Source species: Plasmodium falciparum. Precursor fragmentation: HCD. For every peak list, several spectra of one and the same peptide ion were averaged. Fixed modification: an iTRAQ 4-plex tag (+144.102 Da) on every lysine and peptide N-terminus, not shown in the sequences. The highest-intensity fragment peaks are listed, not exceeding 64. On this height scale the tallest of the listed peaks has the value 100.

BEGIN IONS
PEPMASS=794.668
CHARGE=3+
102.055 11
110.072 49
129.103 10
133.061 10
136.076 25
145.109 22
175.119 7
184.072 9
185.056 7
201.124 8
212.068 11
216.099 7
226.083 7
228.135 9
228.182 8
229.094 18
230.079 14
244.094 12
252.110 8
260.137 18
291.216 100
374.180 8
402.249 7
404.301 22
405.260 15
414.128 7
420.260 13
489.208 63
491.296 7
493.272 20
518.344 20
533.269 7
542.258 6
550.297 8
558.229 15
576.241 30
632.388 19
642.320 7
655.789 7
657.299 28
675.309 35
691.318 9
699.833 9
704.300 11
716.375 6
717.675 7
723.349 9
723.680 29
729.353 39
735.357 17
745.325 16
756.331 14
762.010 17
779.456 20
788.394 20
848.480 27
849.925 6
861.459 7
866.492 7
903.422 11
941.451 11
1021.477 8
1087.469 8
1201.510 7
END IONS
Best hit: DNDSVIDS[Phospho]DNHS[Phospho]FNNLK
Confidence: very high
PTMs: phosphorylation on S8 and phosphorylation on S12 | Elemental formula: C87[13C]6H146N26[15N]2O41P2 | Calculated monoisotopic mass: 2380.9818 Da | Intensity explained: 60% | Cleavages seen: 13 of 16 | Order not shown by the fragments: S8-N10, H11-S12
Peak labels: imm H = 110.072 | tag ion = 145.109 | int NL = 228.135 | int NN = 229.094 | int ND = 230.079 | int NH = 252.110 | b1 = 260.137 | y1 = 291.216 | b2 = 374.180 | y2 = 404.301 | b3 = 489.208 | y7-H3PO4^2 = 493.272 | y3 = 518.344 | y7^2 = 542.258 | y8-H3PO4^2 = 550.297 | b4-H2O = 558.229 | b4 = 576.241 | y4 = 632.388 | b5-H2O = 657.299 | b5 = 675.309 | p-H3PO4^3 = 762.010 | y5 = 779.456 | b6 = 788.394 | y6-H3PO4 = 848.480 | b7 = 903.422 | b9-H3PO4 = 1087.469 | b10-H3PO4 = 1201.510